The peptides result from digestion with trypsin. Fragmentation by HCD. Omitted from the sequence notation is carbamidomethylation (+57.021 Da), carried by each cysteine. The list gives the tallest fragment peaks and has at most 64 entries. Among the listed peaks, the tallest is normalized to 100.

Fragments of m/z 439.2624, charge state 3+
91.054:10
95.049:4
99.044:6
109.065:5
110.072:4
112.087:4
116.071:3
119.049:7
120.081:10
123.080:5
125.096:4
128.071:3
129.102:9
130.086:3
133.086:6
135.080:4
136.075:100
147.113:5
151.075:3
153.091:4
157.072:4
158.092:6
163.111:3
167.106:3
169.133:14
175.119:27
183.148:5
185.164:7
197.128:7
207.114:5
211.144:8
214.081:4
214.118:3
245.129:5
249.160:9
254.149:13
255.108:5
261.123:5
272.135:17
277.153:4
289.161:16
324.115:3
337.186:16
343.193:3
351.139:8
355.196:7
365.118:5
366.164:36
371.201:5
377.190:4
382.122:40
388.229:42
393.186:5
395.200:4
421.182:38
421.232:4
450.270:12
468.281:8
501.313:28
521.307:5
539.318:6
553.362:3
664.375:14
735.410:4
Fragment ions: 112.087 = R-NH3 immonium; 136.075 = Y immonium; 158.092 = y1-NH3; 169.133 = int(PV-CO); 175.119 = y1; 183.148 = a2; 197.128 = int(PV); 211.144 = b2; 214.118 = int(VN); 249.160 = int(YL-CO); 254.149 = int(PVG); 272.135 = y2-NH3; 277.153 = int(YL); 289.161 = y2; 355.196 = int(PVGT); 371.201 = y3-NH3; 388.229 = y3; 450.270 = b5-H2O; 468.281 = b5; 501.313 = y4; 539.318 = int(PVGTIA); 664.375 = y5; 735.410 = y6
Proposed peptide: LPVGTIAYLVNR
Assignment confidence: confident
Share of listed intensity explained: 53%
Bonds covered: 8 of 11
Precursor neutral mass: 1314.765 Da
Residues the ladder does not order: L1-P2, V3-T5